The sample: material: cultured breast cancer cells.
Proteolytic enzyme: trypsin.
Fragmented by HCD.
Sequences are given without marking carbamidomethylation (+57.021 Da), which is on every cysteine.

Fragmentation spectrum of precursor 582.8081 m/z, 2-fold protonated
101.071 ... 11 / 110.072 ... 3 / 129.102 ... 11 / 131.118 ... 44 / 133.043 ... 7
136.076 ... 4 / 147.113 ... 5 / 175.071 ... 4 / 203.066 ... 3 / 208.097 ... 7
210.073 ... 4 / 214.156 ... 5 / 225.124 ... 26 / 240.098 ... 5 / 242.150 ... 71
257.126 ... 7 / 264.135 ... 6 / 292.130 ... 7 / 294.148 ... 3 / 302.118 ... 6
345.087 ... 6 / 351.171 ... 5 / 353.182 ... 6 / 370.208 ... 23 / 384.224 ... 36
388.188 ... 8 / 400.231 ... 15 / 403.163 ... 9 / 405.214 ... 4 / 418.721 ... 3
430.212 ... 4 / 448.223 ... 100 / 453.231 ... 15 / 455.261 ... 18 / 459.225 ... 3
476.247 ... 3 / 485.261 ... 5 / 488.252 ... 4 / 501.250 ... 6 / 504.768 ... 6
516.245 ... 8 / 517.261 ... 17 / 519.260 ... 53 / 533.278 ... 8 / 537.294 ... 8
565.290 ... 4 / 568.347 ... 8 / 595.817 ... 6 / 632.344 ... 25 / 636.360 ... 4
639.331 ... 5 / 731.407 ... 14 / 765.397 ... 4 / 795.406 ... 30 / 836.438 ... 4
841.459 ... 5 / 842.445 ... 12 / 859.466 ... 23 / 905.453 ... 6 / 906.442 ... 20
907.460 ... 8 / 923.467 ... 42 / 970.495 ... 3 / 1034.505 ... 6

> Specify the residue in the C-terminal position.
K = lysine.

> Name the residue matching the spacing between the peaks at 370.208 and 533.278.
The residue mass of tyrosine (Y) is 163.063, which matches the gap of 163.070.

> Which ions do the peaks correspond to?
y(4) = 448.223, b(2) = 242.150, y(5) = 519.260, y(8) = 923.467, y(4)-CH4SO = 384.224, y(7) = 795.406, b(2)-NH3 = 225.124, y(6) = 632.344, y(8)-CH4SO = 859.466, b(3) = 370.208, y(8)-NH3 = 906.442, y(5)-CH4SO = 455.261, y(7)-CH4SO = 731.407, y(1)-H2O = 129.102, immonium Q = 101.071, b(4) = 533.278, y(6)-CH4SO = 568.347, b(4)-NH3 = 516.245, int(QQ) = 257.126, int(QY) = 292.130, y(9)-NH3 = 1034.505, int(PGM[Oxidation]) = 302.118, int(QY-CO) = 264.135, b(3)-NH3 = 353.182, a(2) = 214.156, y(3) = 351.171, y(1) = 147.113, immonium Y = 136.076, int(QYI) = 405.214, y(4)-H2O = 430.212, y(2) = 294.148, int(QYIA) = 476.247

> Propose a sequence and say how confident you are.
LQQYIAPGM[Oxidation]K - 99%

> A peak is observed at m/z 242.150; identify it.
The ion observed at m/z 242.150 is b(2). It represents the first 2 residues (LQ), charge 1+.

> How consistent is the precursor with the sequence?
The theoretical value, m/z 582.8077, yields a relative error of +0.7 ppm.